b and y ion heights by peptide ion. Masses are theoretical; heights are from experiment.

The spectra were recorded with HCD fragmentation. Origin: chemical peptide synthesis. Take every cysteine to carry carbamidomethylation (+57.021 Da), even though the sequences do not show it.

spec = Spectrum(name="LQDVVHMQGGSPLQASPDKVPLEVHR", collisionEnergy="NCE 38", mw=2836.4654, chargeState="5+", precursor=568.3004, data=[(156.593, 1, "y2++"), (175.119, 21, "y1"), (206.127, 2, "y3++"), (242.150, 25, "b2"), (312.178, 10, "y2"), (346.690, 1, "b6++"), (357.177, 9, "b3"), (375.716, 14, "y6++"), (397.228, 5, "y10+++"), (411.246, 18, "y3"), (425.251, 1, "y7++"), (426.238, 2, "y11+++"), (456.245, 3, "b4"), (476.239, 2, "b8++"), (489.298, 3, "y8++"), (504.750, 3, "b9++"), (533.261, 4, "b10++"), (540.289, 17, "y4"), (546.812, 1, "y9++"), (576.777, 12, "b11++"), (595.338, 10, "y10++"), (625.303, 3, "b12++"), (638.854, 6, "y11++"), (653.373, 7, "y5"), (674.373, 4, "y12++"), (681.845, 1, "b13++"), (692.373, 3, "b6"), (738.402, 3, "y13++"), (750.426, 100, "y6"), (794.944, 1, "y14++"), (823.413, 2, "b7"), (843.470, 1, "y15++"), (849.494, 14, "y7"), (951.472, 2, "b8"), (977.589, 5, "y8"), (1065.515, 2, "b10"), (1092.616, 3, "y9"), (1152.547, 6, "b11"), (1189.669, 5, "y10"), (1249.599, 1, "b12"), (1276.701, 1, "y11"), (1347.738, 1, "y12")])

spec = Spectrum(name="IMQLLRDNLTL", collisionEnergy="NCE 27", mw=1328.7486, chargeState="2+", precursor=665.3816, data=[(132.102, 34, "y1"), (233.150, 77, "y2"), (245.132, 33, "b2"), (373.190, 34, "b3"), (492.768, 33, "b8++"), (549.310, 27, "b9++"), (599.359, 21, "b5"), (599.834, 34, "b10++"), (731.405, 36, "y6"), (844.489, 42, "y7"), (957.573, 60, "y8"), (984.530, 64, "b8"), (1085.631, 100, "y9"), (1097.614, 100, "b9")])

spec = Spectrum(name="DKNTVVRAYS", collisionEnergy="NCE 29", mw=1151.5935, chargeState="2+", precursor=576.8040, data=[(106.050, 3, "y1"), (244.129, 35, "b2"), (269.113, 5, "y2"), (358.172, 18, "b3"), (407.233, 4, "b7++"), (442.751, 6, "b8++"), (459.220, 7, "b4"), (496.251, 18, "y4"), (519.291, 26, "y9++"), (524.283, 31, "b9++"), (558.288, 7, "b5"), (595.320, 42, "y5"), (657.357, 3, "b6"), (694.388, 32, "y6"), (795.436, 56, "y7"), (813.458, 3, "b7"), (884.495, 5, "b8"), (909.479, 100, "y8"), (1047.558, 2, "b9")])

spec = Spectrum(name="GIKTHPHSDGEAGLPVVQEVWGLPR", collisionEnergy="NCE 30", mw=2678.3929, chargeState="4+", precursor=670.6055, data=[(171.113, 4, "b2"), (175.119, 9, "y1"), (272.172, 37, "y2"), (314.682, 3, "y5++"), (385.256, 8, "y3"), (429.874, 2, "b13+++"), (442.277, 45, "y4"), (499.920, 7, "b15+++"), (537.314, 4, "b5"), (565.965, 3, "b17+++"), (580.278, 3, "b11++"), (615.797, 8, "b12++"), (628.357, 64, "y5"), (640.362, 6, "y11++"), (644.307, 45, "b13++"), (651.666, 8, "b19+++"), (700.849, 100, "b14++"), (727.425, 23, "y6"), (749.376, 16, "b15++"), (798.910, 51, "b16++"), (848.444, 24, "b17++"), (856.468, 27, "y7"), (858.458, 4, "b8"), (912.474, 6, "b18++"), (976.995, 8, "b19++"), (984.526, 18, "y8"), (1026.529, 6, "b20++"), (1083.595, 10, "y9"), (1400.692, 6, "b14")])

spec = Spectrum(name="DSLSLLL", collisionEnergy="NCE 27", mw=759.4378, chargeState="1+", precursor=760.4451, data=[(132.102, 9, "y1"), (245.186, 16, "y2"), (316.150, 8, "b3"), (358.270, 5, "y3"), (403.182, 19, "b4"), (445.302, 6, "y4"), (516.266, 54, "b5"), (629.350, 100, "b6")])

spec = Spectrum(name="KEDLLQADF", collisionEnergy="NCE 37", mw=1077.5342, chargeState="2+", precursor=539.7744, data=[(166.086, 100, "y1"), (258.145, 11, "b2"), (281.113, 38, "y2"), (300.174, 2, "b5++"), (352.150, 2, "y3"), (364.203, 2, "b6++"), (373.172, 17, "b3"), (399.721, 1, "b7++"), (480.209, 1, "y4"), (486.256, 46, "b4"), (599.340, 44, "b5"), (727.398, 13, "b6"), (798.436, 5, "b7"), (913.463, 11, "b8")])